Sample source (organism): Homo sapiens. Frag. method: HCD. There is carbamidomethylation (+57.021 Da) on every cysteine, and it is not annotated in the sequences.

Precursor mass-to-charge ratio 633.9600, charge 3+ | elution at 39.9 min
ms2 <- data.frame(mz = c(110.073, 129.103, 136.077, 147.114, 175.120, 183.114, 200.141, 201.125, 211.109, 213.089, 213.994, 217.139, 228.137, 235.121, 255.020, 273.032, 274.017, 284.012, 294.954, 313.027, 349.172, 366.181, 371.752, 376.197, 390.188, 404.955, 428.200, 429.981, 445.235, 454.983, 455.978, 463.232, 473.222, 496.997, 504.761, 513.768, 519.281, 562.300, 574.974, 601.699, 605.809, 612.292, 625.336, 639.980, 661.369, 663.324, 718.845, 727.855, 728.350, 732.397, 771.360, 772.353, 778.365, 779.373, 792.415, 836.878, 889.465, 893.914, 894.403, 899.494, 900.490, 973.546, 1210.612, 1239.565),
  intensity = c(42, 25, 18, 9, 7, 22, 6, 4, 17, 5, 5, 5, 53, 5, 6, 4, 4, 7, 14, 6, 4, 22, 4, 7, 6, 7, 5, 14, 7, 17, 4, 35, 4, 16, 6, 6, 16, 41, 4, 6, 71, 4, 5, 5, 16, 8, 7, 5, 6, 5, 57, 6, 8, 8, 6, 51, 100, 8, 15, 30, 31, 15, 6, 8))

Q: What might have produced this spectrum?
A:
- LNMSEDPSHPSMALNTR (high)

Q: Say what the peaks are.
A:
175.120: y1+
792.415: y7+
889.465: y8+
445.235: y8++
513.768: y9++
1210.612: y11+
605.809: y11++
663.324: y12++
771.360: y14++
836.878: y15++
893.914: y16++
228.137: b2+
504.761: y9-H2O++
718.845: y13-H2O++
211.109: b2-NH3+
428.200: b4-H2O+
200.141: a2+
213.089: DP internal
235.121: HP internal
110.073: imm(H)

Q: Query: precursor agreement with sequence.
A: theoretical_mz=633.9611; error=-1.7 ppm.

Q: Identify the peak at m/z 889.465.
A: m/z 889.465 is labelled y8+, which refers to the last 8 residues (PSMALNTR), charge 1+.

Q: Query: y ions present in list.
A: y1, y7, y8, y9, y11, y12, y14, y15 and y16.